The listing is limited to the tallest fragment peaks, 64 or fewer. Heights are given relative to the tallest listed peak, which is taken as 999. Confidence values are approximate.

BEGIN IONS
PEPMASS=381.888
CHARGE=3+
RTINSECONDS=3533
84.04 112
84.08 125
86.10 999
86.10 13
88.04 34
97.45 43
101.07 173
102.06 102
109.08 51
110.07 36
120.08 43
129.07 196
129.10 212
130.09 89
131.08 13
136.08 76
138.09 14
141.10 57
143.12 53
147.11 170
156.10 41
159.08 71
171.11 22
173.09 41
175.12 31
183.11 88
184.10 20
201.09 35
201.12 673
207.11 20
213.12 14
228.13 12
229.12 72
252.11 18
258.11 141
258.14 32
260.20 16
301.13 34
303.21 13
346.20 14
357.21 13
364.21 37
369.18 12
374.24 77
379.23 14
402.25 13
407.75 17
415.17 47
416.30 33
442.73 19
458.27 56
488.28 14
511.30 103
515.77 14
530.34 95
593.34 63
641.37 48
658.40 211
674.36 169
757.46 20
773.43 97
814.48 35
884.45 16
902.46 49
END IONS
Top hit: DLTGVQNLRK, probability 0.99
Chemical formula: C48H86N16O16
Theoretical neutral mass: 1142.6408 Da
Intensity explained: 63%
Backbone bonds with an ion: 8 of 9
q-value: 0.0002
Species: Mus musculus
Measured neutral mass: 1142.642 Da
Residues whose order the peaks leave open: D1-L2
Ion assignments:
147.11: y1
303.21: y2
416.30: y3
530.34: y4
658.40: y5
757.46: y6
379.23: y6^2+
814.48: y7
407.75: y7^2+
458.27: y8^2+
229.12: b2
129.10: y1-18
130.09: y1-17
641.37: y5-17
369.18: b4-18
88.04: a1
201.12: a2
131.08: internal-TG-28
159.08: internal-TG
228.13: internal-VQ
258.14: internal-TGV
84.04: immonium Q-17
84.08: immonium K-17
86.10: immonium L/I
101.07: immonium Q

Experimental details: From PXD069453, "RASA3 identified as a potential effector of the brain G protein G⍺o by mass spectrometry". The biological source of the sample is Mus musculus. The sample: material: whole brain lysate immunoprecipitate; treatment: control IgG IP; extract: gel plug in-gel tryptic digest. Proteins were digested with trypsin. Instrument: Q Exactive Plus; fragmentation: HCD.